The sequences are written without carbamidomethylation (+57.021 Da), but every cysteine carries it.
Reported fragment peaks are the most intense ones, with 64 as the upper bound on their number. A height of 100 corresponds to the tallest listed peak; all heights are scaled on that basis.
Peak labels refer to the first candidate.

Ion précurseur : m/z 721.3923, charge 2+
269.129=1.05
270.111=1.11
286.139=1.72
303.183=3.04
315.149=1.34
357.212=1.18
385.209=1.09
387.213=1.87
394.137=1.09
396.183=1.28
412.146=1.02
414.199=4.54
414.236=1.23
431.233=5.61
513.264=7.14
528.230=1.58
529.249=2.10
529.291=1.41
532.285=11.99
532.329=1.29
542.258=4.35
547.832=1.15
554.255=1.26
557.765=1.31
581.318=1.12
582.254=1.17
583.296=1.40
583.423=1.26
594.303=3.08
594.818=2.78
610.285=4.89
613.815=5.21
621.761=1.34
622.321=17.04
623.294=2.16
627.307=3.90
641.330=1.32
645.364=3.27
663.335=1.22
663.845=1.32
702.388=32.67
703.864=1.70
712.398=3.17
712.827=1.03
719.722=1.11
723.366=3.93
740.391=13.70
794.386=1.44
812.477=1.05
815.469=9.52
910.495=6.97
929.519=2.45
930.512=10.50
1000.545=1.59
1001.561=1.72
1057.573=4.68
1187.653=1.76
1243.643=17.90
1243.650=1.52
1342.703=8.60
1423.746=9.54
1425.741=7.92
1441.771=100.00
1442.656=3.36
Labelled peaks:
286.14: int VGE
357.21: a4
385.21: b4
414.24: int LTQA
431.23: y4
513.26: b6
529.29: y11^2
532.29: y5
610.29: b7-17
613.82: y13-17^2
622.32: y13^2
627.31: b7
645.36: y6
663.34: y14-17^2
702.39: y7
712.40: a8
723.37: b8-17
740.39: b8
815.47: y8
910.50: b10
929.52: y9
1000.55: y10
1057.57: y11
1243.64: y13
1342.70: y14
1441.77: prec
Sequence: VVGEGANLGLTQAGR (0.99)
Modifications: none | Theoretical neutral mass: 1440.7685 Da | Matched intensity: 75% | Organism: Caulobacter vibrioides | Measured neutral mass: 1440.770 Da | Order taken from the database: G3-E4, Q12-R15

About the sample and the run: The biological material was derived from Caulobacter vibrioides NA1000. Experimental condition: strain: NA1000; medium: PYE. The proteins had been digested by trypsin. MS used: timsTOF Pro.